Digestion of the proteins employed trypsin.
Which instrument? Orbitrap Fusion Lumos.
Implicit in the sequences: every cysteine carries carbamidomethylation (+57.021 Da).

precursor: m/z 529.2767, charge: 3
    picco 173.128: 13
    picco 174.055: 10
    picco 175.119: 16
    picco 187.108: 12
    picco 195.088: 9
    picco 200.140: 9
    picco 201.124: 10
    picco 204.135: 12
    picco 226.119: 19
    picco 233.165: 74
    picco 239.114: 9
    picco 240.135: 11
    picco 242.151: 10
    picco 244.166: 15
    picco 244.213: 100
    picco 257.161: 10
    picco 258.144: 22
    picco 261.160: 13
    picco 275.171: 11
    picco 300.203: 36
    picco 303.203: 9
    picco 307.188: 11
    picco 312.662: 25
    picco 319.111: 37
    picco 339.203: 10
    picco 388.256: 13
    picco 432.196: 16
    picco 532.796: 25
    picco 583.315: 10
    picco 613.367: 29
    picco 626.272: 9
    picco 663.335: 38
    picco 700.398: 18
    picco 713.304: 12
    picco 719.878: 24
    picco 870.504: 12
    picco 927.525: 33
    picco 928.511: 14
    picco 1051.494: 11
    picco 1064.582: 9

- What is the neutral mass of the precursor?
  The expression (m/z − 1.00728) × 3 evaluates to 1584.808 Da.

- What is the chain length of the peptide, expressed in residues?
  14 amino acid residues.

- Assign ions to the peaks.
  275.171 → y2
388.256 → y3
613.367 → y5
307.188 → y5^2
700.398 → y6
870.504 → y8
927.525 → y9
1064.582 → y10
532.796 → y10^2
583.315 → y11^2
663.335 → y12^2
719.878 → y13^2
261.160 → b2
257.161 → y2-H2O
258.144 → y2-NH3
233.165 → a2
173.128 → internal-IS-CO
195.088 → internal-HG
201.124 → internal-IS
226.119 → internal-PQ
239.114 → internal-TH
242.151 → internal-QL
339.203 → internal-PQL

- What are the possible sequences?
  FLCTHGGISPQLQK [almost certain]

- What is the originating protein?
  Serine/threonine-protein phosphatase (EHI_136190, C4M299), residues 233 to 246.

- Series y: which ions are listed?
  y2, y3, y5, y6, y8, y9, y10, y11, y12 and y13.

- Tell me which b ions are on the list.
  b2.

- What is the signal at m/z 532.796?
  The peak at m/z 532.796 is the ion y10^2, which here means the last 10 residues (HGGISPQLQK), charge 2+.